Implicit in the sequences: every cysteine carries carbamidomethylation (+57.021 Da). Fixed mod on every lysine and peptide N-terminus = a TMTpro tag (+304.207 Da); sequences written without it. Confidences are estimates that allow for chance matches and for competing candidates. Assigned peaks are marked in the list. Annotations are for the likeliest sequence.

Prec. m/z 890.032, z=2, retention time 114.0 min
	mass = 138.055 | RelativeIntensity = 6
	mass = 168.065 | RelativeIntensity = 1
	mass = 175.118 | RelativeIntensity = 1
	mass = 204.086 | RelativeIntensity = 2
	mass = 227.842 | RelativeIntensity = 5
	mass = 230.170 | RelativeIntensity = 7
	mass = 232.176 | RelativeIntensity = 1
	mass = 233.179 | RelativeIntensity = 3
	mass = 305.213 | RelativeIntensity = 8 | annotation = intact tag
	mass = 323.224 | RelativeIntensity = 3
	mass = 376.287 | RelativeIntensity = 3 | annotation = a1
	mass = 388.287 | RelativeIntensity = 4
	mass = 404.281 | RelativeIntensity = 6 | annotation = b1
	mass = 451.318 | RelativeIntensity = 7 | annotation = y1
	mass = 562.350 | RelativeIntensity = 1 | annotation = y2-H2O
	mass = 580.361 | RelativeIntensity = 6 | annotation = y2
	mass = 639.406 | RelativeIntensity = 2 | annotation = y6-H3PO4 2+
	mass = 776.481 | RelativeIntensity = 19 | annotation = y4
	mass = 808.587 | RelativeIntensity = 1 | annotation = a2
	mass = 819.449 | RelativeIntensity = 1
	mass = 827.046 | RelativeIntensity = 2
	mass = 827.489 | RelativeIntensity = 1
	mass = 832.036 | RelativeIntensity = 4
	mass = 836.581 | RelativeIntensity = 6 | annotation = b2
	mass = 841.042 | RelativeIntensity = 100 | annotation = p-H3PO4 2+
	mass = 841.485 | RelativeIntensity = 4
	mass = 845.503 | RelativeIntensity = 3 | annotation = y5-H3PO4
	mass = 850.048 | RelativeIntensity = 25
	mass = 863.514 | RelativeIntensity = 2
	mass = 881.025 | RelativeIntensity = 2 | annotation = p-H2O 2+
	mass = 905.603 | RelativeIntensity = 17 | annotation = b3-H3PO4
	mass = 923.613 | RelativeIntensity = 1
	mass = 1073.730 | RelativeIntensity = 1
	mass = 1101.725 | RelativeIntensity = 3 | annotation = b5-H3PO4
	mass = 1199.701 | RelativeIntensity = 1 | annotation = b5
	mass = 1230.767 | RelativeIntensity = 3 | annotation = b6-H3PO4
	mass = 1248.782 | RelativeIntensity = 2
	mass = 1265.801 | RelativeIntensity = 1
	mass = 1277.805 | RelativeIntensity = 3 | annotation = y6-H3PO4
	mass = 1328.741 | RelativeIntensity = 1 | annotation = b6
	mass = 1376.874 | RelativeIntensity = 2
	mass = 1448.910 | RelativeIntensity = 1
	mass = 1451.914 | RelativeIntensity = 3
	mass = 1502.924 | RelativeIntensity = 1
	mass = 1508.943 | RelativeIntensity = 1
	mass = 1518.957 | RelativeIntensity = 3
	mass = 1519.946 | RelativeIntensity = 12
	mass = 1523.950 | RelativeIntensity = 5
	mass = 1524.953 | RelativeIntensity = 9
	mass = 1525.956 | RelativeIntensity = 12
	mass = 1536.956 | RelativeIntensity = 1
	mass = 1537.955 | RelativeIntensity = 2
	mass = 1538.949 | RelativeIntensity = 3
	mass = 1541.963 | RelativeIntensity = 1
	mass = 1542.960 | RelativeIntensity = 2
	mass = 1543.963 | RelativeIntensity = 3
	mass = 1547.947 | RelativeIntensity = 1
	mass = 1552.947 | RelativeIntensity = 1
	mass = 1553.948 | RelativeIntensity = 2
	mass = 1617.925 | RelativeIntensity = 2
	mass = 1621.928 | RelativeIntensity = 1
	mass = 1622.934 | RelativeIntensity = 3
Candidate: VKS[Phospho]PVEK
Conf.: confident
Next best: n/a
Modifications: phosphorylation on S3 | Chemical formula: C59[13C]21H139N12[15N]6O23P | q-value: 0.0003 | Protein's organism: Homo sapiens | Stretches of unproven order: P4-V5

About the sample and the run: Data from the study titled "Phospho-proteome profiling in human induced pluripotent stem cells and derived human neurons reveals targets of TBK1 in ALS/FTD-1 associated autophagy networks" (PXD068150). The sample was sourced from Homo sapiens. The sample: method: TMTpro 18-plex, Orbitrap HCD MS2. enzyme=trypsin. Peptides were fragmented with HCD.